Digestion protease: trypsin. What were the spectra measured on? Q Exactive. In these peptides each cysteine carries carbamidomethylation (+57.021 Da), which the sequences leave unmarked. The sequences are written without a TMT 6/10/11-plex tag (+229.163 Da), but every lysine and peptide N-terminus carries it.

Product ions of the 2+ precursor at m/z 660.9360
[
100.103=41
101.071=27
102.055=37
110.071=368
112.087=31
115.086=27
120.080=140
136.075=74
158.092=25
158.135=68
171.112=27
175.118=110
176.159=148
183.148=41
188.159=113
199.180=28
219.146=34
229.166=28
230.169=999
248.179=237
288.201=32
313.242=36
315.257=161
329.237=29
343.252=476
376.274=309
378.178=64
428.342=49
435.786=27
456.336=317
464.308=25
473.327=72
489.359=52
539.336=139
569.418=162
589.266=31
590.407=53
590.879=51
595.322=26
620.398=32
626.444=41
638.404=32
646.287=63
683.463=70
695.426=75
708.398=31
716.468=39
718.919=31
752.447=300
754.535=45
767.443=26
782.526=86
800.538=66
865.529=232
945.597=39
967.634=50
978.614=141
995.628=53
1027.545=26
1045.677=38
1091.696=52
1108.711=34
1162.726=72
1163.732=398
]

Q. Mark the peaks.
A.
mz,ion
136.075,immonium Y
230.169,whole tag
315.257,a1
343.252,b1
376.274,y1
428.342,a2
456.336,b2
539.336,y2
569.418,b3
626.444,b4
638.404,y3
683.463,b5
695.426,y4
752.447,y5
754.535,a6
782.526,b6
865.529,y6
945.597,b7
978.614,y7

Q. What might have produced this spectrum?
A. LIIGGVYK
Conf.: 85%
Competing matches: LLLGGVYK (15%)

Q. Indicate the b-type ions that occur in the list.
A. b1, b2, b3, b4, b5, b6 and b7.

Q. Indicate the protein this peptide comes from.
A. NAD-dependent epimerase/dehydratase domain-containing protein (NEMVEDRAFT_v1g182064, A7RUD0), residues 192 to 199; number of other genes with the same peptide: 1.

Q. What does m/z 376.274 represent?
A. m/z 376.274 is assigned as y1, that is, the last residue (K), charge 1+.